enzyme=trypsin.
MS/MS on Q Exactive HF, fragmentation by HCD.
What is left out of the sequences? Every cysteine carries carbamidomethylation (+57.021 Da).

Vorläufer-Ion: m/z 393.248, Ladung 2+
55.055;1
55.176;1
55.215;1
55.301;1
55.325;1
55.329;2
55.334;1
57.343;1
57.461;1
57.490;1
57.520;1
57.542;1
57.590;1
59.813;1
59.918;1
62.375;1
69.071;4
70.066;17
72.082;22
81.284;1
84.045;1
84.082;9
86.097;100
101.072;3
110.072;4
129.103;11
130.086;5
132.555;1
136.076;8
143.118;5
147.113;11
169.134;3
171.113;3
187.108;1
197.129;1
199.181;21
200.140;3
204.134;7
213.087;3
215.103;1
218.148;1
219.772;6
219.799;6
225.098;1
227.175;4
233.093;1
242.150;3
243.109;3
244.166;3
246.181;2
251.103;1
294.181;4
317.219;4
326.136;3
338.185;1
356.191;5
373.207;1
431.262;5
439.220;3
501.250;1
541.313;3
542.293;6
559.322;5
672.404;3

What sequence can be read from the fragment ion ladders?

The precursor, m/z 393.248 with charge state 2+, has neutral mass 784.481 Da.

Series: y; read from: C-terminus; start: water plus a proton (19.018):
y1 147.113: +128.095 = K
y2 204.134: +57.021 = G
y3 317.219: +113.085 = L/I
y4 431.262: +114.043 = N
y5 559.322: +128.060 = Q
y6 672.404: +113.082 = L/I
Last y ion to MH+: 113.08 = L/I

The spectrum is assigned to ILQNLGK, calculated mass 784.481 Da. The masses do not tell L from I, so that choice is not read from the ladders.

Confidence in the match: firm, 99%
Assignments: {"y1": 147.113, "y2": 204.134, "y3": 317.219, "y4": 431.262, "y5": 559.322, "y6": 672.404, "b2": 227.175, "y1-H2O": 129.103, "y1-NH3": 130.086, "y2-NH3": 187.108, "y5-NH3": 542.293, "a2": 199.181, "internal LG-CO": 143.118, "internal LG": 171.113, "internal LQ": 242.150, "internal QN": 243.109, "internal LQN": 356.191, "imm(Q-NH3)": 84.045, "imm(K-NH3)": 84.082, "imm(L/I)": 86.097, "imm(Q)": 101.072}